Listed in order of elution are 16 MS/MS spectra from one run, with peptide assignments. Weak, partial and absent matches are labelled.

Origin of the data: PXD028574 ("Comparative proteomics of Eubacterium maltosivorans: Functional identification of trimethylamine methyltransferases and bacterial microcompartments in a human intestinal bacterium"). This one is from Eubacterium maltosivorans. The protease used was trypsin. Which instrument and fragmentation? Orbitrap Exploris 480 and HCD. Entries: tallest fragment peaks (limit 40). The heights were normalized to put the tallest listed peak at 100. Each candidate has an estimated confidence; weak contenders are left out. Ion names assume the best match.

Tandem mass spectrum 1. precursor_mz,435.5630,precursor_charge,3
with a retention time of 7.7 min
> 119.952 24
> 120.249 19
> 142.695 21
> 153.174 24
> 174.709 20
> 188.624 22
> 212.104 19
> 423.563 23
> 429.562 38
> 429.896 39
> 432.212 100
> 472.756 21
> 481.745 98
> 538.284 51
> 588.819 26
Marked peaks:
- 432.212: y(7)²⁺
- 481.745: y(8)²⁺ +V
- 538.284: y(9)²⁺ +L
- 588.819: y(10)²⁺ +T
- 212.104: b(2)-H2O
- 429.562: prec-H2O³⁺
- 429.896: prec-H2O³⁺ isotope
Peptide matches:
* QTLVTGEAC[+71.0371]RR, probability 0.35
* none of these, probability 0.65
Measured neutral mass: 1303.667 Da

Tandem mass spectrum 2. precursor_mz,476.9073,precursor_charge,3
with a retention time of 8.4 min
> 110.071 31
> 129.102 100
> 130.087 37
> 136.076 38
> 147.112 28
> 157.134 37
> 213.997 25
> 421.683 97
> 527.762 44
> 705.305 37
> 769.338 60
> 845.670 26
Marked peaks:
- 147.112: y(1) +K
- 705.305: b(6)
- 421.683: b(7)²⁺ +H
- 527.762: b(9)²⁺ +LV
- 129.102: y(1)-H2O
- 130.087: y(1)-NH3
- 110.071: imm. H
Peptide matches:
* RC[+71.0371]ESSAHLVPMK, probability 0.35
* none of these, probability 0.65
Measured neutral mass: 1427.700 Da

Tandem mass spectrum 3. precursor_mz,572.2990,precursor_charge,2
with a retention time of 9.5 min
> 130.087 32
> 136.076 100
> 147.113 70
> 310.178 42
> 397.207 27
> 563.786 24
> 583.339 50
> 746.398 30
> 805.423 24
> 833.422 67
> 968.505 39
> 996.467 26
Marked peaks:
- 147.113: y(1) +K
- 310.178: y(2) +Y
- 397.207: y(3) +S
- 583.339: b(6)
- 746.398: b(7) +Y
- 833.422: b(8) +S
- 130.087: y(1)-NH3
- 136.076: imm. Y
Peptide matches:
* RGIGQAYSYK isolated at M+1, probability 0.70
* none of these, probability 0.30
Measured neutral mass: 1142.583 Da (M+1 peak)

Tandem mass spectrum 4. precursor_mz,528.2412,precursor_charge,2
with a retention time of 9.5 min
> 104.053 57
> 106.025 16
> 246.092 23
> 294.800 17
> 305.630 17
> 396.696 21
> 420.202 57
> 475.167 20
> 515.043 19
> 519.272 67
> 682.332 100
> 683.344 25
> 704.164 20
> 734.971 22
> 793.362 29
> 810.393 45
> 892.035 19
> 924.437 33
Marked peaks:
- 420.202: y(3) +AC[+71.0371]R
- 519.272: y(4) +V
- 682.332: y(5) +Y
- 810.393: y(6) +Q
- 924.437: y(7) +N
- 246.092: b(2) +MN
- 793.362: y(6)-NH3
- 104.053: imm. M
Peptide matches:
* MNQYVAC[+71.0371]R, probability 0.70
* none of these, probability 0.30
Measured neutral mass: 1054.468 Da

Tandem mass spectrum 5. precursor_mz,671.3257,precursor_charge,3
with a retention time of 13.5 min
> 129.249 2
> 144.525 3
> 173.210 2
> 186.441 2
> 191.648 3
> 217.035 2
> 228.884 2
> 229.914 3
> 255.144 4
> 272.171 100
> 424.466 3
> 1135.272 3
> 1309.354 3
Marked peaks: nothing assigned
Peptide matches: unassigned
Measured neutral mass: 2010.955 Da

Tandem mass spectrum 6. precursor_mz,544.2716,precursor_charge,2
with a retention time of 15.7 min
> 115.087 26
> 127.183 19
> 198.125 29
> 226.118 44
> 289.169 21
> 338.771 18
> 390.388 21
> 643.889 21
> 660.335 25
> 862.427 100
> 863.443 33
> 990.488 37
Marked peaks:
- 660.335: y(5)
- 862.427: y(7) +TT
- 990.488: y(8) +Q
- 226.118: b(2) +PQ
- 198.125: a(2)
Peptide matches:
* PQTTELENR, probability 0.80
* none of these, probability 0.20
Measured neutral mass: 1086.529 Da

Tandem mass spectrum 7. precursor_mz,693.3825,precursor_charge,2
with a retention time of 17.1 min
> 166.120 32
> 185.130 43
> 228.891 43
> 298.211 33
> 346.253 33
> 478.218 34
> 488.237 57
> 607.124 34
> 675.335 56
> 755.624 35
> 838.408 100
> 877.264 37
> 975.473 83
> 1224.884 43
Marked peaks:
- 675.335: y(6)
- 838.408: y(7) +Y
- 975.473: y(8) +H
- 488.237: y(8)²⁺
- 185.130: b(2) +IA
- 298.211: b(3) +L
Peptide matches:
* IALIHYADGEKR, probability 0.90
Molecular formula: C62H100N18O18 | Calculated mass: 1384.7463 Da | Share of listed intensity explained: 56% | Cleavages seen: 5 of 11 | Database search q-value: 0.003 | Source protein: Large ribosomal subunit protein uL2 (rplB, A0A4V1GM18) | Measured neutral mass: 1384.750 Da | Termini: one end was not made by the enzyme | Order not shown by the fragments: I1-A2, A7-R12

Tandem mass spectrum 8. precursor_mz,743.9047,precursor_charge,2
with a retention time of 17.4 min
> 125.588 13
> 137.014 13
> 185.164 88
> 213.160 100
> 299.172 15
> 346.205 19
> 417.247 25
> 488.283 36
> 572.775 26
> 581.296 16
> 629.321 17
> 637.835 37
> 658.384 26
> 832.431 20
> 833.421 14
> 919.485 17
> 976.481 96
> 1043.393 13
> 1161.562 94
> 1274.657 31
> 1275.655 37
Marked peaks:
- 346.205: y(4)
- 417.247: y(5) +A
- 488.283: y(6) +A
- 658.384: y(8) +GI
- 832.431: y(9) +C[+71.0371]
- 976.481: y(11) +GS
- 1161.562: y(13) +GQ
- 581.296: y(13)²⁺
- 1274.657: y(14) +I
- 637.835: y(14)²⁺
- 213.160: b(2) +VI
- 572.775: y(13)-NH3²⁺
- 629.321: y(14)-NH3²⁺
- 185.164: a(2)
- 299.172: int(IGQ)
- 1275.655: y(14) isotope
Peptide matches:
* VIIGQGSC[+71.0371]GIAAGAAK, probability 0.90
Molecular formula: C63H111N19O20S | Calculated mass: 1485.7973 Da | Share of listed intensity explained: 91% | Cleavages seen: 8 of 15 | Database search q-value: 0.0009 | Source protein: NADH-quinone oxidoreductase subunit NuoF (CPZ25_006595, A0A4P9C6A1) | Measured neutral mass: 1485.795 Da | Order not shown by the fragments: V1-I2, G4-Q5, G6-S7, G9-I10, G13-K16

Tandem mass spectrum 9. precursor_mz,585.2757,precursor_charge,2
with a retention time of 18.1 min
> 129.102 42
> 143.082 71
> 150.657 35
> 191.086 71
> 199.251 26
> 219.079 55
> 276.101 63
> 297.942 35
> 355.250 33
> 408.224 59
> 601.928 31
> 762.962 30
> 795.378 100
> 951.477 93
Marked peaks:
- 408.224: y(4)
- 795.378: y(7) +MQQ
- 951.477: y(9) +GV
- 219.079: b(2) +SM
- 276.101: b(3) +G
- 129.102: y(1)-H2O
- 191.086: a(2)
Peptide matches:
* SMGVMQQGFGK, probability 0.90
Molecular formula: C49H80N14O15S2 | Calculated mass: 1168.5369 Da | Share of listed intensity explained: 65% | Cleavages seen: 4 of 10 | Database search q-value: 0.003 | Source protein: Uroporphyrinogen decarboxylase (CPZ25_002775, A0A4P9C6Q8) | Measured neutral mass: 1168.537 Da | Termini: one end was not made by the enzyme | Order not shown by the fragments: S1-M2, M5-Q7, G8-K11

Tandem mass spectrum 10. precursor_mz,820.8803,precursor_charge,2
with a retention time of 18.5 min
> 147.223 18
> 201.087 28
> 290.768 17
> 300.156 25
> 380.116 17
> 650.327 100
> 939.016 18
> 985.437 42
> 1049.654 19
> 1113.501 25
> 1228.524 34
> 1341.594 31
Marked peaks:
- 650.327: y(6)
- 985.437: y(9) +GYD
- 1113.501: y(10) +Q
- 1228.524: y(11) +D
- 201.087: b(2) +EA
- 300.156: b(3) +V
Peptide matches:
* EAVIDQGYDPSYGAR, probability 0.90
Molecular formula: C71H105N19O26 | Calculated mass: 1639.7478 Da | Share of listed intensity explained: 68% | Cleavages seen: 6 of 14 | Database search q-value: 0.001 | Source protein: Chaperone protein ClpB (clpB, A0A4P9C3N4) | Measured neutral mass: 1639.746 Da | Order not shown by the fragments: E1-A2, G7-D9, P10-R15

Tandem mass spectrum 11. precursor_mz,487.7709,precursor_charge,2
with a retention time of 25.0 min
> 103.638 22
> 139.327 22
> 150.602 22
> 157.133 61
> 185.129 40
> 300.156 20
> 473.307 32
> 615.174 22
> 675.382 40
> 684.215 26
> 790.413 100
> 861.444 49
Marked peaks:
- 473.307: y(5)
- 675.382: y(7) +AM
- 790.413: y(8) +D
- 861.444: y(9) +A
- 185.129: b(2) +LA
- 300.156: b(3) +D
- 157.133: a(2)
Peptide matches:
* LADAMAAAIK, probability 0.90
Molecular formula: C42H75N11O13S | Calculated mass: 973.5267 Da | Share of listed intensity explained: 75% | Cleavages seen: 4 of 9 | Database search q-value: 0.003 | Source protein: FprA family A-type flavoprotein (CPZ25_007960, A0A4P9C991) | Measured neutral mass: 973.527 Da | Termini: one end was not made by the enzyme | Order not shown by the fragments: A4-M5, A6-K10

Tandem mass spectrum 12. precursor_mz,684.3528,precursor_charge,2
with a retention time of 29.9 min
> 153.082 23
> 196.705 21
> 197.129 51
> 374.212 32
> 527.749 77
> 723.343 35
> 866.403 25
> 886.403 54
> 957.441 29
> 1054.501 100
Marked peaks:
- 374.212: y(3) +AQR
- 723.343: y(6) +FSD
- 886.403: y(7) +Y
- 957.441: y(8) +A
- 1054.501: y(9) +P
- 527.749: y(9)²⁺
- 197.129: b(2)-H2O
Peptide matches:
* ITVPAYFSDAQR, probability 0.90
Molecular formula: C62H94N16O19 | Calculated mass: 1366.6881 Da | Share of listed intensity explained: 85% | Cleavages seen: 5 of 11 | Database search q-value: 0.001 | Source protein: Chaperone protein DnaK (dnaK, A0A4P9CEY8) | Measured neutral mass: 1366.691 Da | Termini: one end was not made by the enzyme | Order not shown by the fragments: I1-V3, F7-D9, A10-R12

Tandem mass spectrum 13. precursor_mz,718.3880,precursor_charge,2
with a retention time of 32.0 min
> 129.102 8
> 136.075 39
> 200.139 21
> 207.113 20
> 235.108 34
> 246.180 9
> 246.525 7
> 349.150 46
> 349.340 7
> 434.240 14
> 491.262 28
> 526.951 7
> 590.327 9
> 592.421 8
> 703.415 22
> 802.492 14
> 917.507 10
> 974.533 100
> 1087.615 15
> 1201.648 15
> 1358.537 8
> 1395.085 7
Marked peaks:
- 246.180: y(2) +VK
- 491.262: y(4) +C[+71.0371]A
- 590.327: y(5) +V
- 703.415: y(6) +I
- 802.492: y(7) +V
- 917.507: y(8) +D
- 974.533: y(9) +G
- 1087.615: y(10) +I
- 1201.648: y(11) +N
- 235.108: b(2) +YA
- 349.150: b(3) +N
- 129.102: y(1)-H2O
- 207.113: a(2)
- 136.075: imm. Y
Peptide matches:
* YANIGDVIVC[+71.0371]AVK, probability 0.40
* none of these, probability 0.60
Measured neutral mass: 1434.761 Da

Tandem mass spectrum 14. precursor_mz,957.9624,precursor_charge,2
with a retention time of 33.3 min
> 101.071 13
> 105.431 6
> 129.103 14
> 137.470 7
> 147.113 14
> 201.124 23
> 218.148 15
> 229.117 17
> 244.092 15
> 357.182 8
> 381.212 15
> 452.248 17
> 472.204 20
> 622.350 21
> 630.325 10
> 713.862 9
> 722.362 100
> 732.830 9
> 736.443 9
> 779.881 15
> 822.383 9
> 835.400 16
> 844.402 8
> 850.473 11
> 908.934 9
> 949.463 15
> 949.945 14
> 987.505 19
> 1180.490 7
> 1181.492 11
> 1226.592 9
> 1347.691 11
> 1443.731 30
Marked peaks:
- 147.113: y(1) +K
- 218.148: y(2) +A
- 381.212: y(3) +Y
- 452.248: y(4) +A
- 622.350: y(6) +GL
- 850.473: y(8) +DI
- 630.325: y(12)²⁺
- 1443.731: y(14) +PS
- 722.362: y(14)²⁺
- 779.881: y(15)²⁺ +D
- 229.117: b(2) +VE
- 357.182: b(3) +Q
- 472.204: b(4) +D
- 1180.490: b(11)
- 129.103: y(1)-H2O
- 713.862: y(14)-NH3²⁺
- 835.400: y(16)-NH3²⁺
- 201.124: a(2)
- 949.463: prec-NH3²⁺
- 244.092: int(QD)
- 101.071: imm. Q
Peptide matches:
* VEQDPSGNTHDIGLAYAK, probability 0.99
Molecular formula: C82H127N23O30 | Calculated mass: 1913.9119 Da | Share of listed intensity explained: 77% | Cleavages seen: 11 of 17 | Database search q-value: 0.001 | Source protein: Ketol-acid reductoisomerase (NADP(+)) (ilvC, A0A4P9C686) | Measured neutral mass: 1913.910 Da | Termini: one end was not made by the enzyme | Order not shown by the fragments: V1-E2, P5-S6, G7-H10, G13-L14

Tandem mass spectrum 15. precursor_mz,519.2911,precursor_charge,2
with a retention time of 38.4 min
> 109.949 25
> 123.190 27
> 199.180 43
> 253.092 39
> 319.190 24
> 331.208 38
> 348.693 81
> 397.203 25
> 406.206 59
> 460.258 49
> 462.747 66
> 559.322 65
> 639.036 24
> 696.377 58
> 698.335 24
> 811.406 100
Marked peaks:
- 331.208: y(3) +GVR
- 559.322: y(5) +VE
- 696.377: y(6) +H
- 348.693: y(6)²⁺
- 811.406: y(7) +D
- 406.206: y(7)²⁺
- 462.747: y(8)²⁺ +L
- 397.203: y(7)-H2O²⁺
- 199.180: a(2)
- 253.092: int(DH)
Peptide matches:
* ILDHVEGVR, probability 0.99
Molecular formula: C45H76N14O14 | Calculated mass: 1036.5665 Da | Share of listed intensity explained: 77% | Cleavages seen: 5 of 8 | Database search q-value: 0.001 | Source protein: Glycerol kinase (glpK, A0A4P9C9B7) | Measured neutral mass: 1036.568 Da | Termini: one end was not made by the enzyme | Order not shown by the fragments: V5-E6, G7-R9

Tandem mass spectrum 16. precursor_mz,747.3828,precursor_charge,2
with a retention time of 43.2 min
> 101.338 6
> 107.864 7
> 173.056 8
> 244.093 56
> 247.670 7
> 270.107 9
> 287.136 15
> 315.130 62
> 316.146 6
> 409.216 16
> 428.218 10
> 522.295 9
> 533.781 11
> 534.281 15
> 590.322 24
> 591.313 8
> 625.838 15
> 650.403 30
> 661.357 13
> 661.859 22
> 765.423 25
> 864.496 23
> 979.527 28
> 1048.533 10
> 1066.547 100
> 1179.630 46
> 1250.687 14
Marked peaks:
- 409.216: y(3) +YAR
- 522.295: y(4) +I
- 650.403: y(5) +K
- 765.423: y(6) +D
- 864.496: y(7) +V
- 979.527: y(8) +D
- 1066.547: y(9) +S
- 533.781: y(9)²⁺
- 1179.630: y(10) +L
- 590.322: y(10)²⁺
- 1250.687: y(11) +A
- 625.838: y(11)²⁺
- 661.357: y(12)²⁺ +A
- 173.056: b(2) +GD
- 244.093: b(3) +A
- 315.130: b(4) +A
- 428.218: b(5) +L
- 1048.533: y(9)-H2O
- 534.281: b(11)-H2O²⁺
- 287.136: a(4)
Peptide matches:
* GDAALSDVDKIYAR, probability 0.99
Molecular formula: C64H104N18O23 | Calculated mass: 1492.7522 Da | Share of listed intensity explained: 89% | Cleavages seen: 10 of 13 | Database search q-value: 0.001 | Source protein: V-type ATP synthase beta chain (atpB, A0A4P9C4Y7) | Measured neutral mass: 1492.751 Da | Termini: one end was not made by the enzyme | Order not shown by the fragments: G1-D2, Y12-R14